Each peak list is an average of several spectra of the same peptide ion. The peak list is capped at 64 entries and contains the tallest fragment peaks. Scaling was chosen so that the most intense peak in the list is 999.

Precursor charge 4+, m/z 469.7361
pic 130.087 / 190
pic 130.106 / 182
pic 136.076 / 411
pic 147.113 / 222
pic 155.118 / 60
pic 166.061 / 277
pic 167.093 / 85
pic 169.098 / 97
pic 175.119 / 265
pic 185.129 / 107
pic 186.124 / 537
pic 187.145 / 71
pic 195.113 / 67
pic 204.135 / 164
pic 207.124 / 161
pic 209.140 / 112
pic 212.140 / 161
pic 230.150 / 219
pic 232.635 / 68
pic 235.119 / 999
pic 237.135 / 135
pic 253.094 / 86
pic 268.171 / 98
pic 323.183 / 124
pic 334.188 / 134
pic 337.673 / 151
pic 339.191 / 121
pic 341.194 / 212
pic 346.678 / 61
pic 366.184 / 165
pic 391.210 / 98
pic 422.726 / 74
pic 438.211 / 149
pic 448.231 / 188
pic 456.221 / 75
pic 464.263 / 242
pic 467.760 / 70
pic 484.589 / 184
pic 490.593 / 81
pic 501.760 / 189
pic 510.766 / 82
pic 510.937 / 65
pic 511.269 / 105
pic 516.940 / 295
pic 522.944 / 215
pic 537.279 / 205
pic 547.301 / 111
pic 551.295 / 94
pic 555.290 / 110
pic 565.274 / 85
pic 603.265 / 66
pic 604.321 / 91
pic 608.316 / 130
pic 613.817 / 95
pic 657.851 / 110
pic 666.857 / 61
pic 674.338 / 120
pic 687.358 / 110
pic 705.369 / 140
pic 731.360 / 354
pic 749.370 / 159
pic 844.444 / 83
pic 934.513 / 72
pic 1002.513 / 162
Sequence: TKPHVNVGT[+79.9663]IGHVDHGK
Confidence in the match: 99%
Monoisotopic mass: 1874.9152 Da; Explained intensity: 51%; Bonds covered: 10 of 16; Stretches of unproven order: T1-K2, P3-H4, V5-N6, V7-I10
Marked peaks: y2-H2O 186.124 | y7-H2O 731.360 | b4 464.263 | y1 147.113 | b2 230.150 | y3 341.194 | y5-H2O 537.279 | y1-NH3 130.087 | y10-H3PO4++ 501.760 | internal PHVN 448.231 | y7-H2O++ 366.184 | y2 204.135 | y10-H3PO4 1002.513 | b2-H2O 212.140 | y7 749.370 | y6-H2O++ 337.673 | y4-H2O 438.211 | internal PHV 334.188 | y12-H3PO4++ 608.316 | y3-H2O 323.183 | b6++ 339.191 | y6-H2O 674.338 | internal PHVNV 547.301 | y13-H3PO4++ 657.851 | y5 555.290 | y11-H3PO4++ 551.295 | internal PHVNVG 604.321 | y8-H2O 844.444 | y4 456.221 | y8-H2O++ 422.726 | b4++ 232.635 | y6++ 346.678

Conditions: This sample is of Escherichia coli origin. The technique used to fragment the peptides was HCD.